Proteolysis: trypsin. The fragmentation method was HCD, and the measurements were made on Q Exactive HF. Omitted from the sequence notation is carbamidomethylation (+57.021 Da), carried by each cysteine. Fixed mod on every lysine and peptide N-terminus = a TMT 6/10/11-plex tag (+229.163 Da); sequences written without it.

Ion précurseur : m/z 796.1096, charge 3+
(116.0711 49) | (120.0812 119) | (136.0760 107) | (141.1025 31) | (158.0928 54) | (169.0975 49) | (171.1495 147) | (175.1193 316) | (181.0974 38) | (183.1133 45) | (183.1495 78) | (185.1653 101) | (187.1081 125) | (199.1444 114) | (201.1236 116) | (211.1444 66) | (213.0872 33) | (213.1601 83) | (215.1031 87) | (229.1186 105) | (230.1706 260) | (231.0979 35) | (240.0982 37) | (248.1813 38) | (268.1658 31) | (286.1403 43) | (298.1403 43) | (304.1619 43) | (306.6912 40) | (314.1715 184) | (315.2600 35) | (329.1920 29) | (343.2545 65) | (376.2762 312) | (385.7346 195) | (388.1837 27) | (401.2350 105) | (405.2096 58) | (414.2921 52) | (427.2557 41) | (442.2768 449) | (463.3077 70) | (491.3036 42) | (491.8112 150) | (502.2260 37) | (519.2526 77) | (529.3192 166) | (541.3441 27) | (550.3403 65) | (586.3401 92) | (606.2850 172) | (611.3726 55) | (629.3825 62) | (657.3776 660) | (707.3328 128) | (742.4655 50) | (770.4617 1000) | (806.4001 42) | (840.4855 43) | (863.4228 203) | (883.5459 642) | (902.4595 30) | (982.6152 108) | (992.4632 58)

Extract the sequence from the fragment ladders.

Neutral precursor mass: 2385.307 Da, from m/z 796.1096 at charge 3+.

The y ladder begins at 19.018 (water plus a proton) and is read from the C-terminus:
y1 175.1193: +156.1015 = R
y2 304.1619: +129.0426 = E
y3 405.2096: +101.0477 = T
y4 519.2526: +114.0430 = N
y5 606.2850: +87.0324 = S
y6 707.3328: +101.0478 = T
y7 806.4001: +99.0673 = V
y8 863.4228: +57.0227 = G
y9 992.4632: +129.0404 = E
How far from the last y ion to MH+? 1393.85 = a gap, not read here

b series, read from the N-terminus, beginning at a proton (1.007):
b1 343.2545: +342.2472 = L/I with the terminal +229.16
b2 414.2921: +71.0376 = A
b3 529.3192: +115.0271 = D
b4 586.3401: +57.0209 = G
b5 657.3776: +71.0375 = A
b6 770.4617: +113.0841 = L/I
b7 883.5459: +113.0842 = L/I
b8 982.6152: +99.0693 = V

Between the cleavages of b 982.6152 and y 992.4632, by the precursor mass: 412.24 = a gap, not read here

Partial sequence: LADGALLV[412.24]EGVTSNTER. Leu and Ile weigh the same, so both are written L.

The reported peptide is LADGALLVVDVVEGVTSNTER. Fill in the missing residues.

- VDVV: calculated 412.232, observed 412.24
Calculated mass 2385.295 Da; observed 2385.307 Da.

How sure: almost certain
Annotation: 770.4617 is b6, 657.3776 is b5, 883.5459 is b7, 175.1193 is y1, 230.1706 is tag ion, 863.4228 is y8, 314.1715 is internal-VVD, 606.2850 is y5, 529.3192 is b3, 171.1495 is internal-VV-28, 707.3328 is y6, 187.1081 is internal-VD-28, 201.1236 is internal-VT, 199.1444 is internal-VV, 982.6152 is b8, 229.1186 is internal-VE, 185.1653 is internal-LV-28, 586.3401 is b4, 215.1031 is internal-VD, 213.1601 is internal-LV, 519.2526 is y4, 343.2545 is b1, 629.3825 is a5, 992.4632 is y9, 405.2096 is y3, 158.0928 is y1-17, 414.2921 is b2, 742.4655 is a6, 183.1133 is internal-VT-18, 304.1619 is y2, 286.1403 is internal-VEG, 806.4001 is y7, 427.2557 is internal-LVVD, 502.2260 is y4-17, 231.0979 is internal-TE, 315.2600 is a1, 213.0872 is internal-TE-18, 388.1837 is y3-17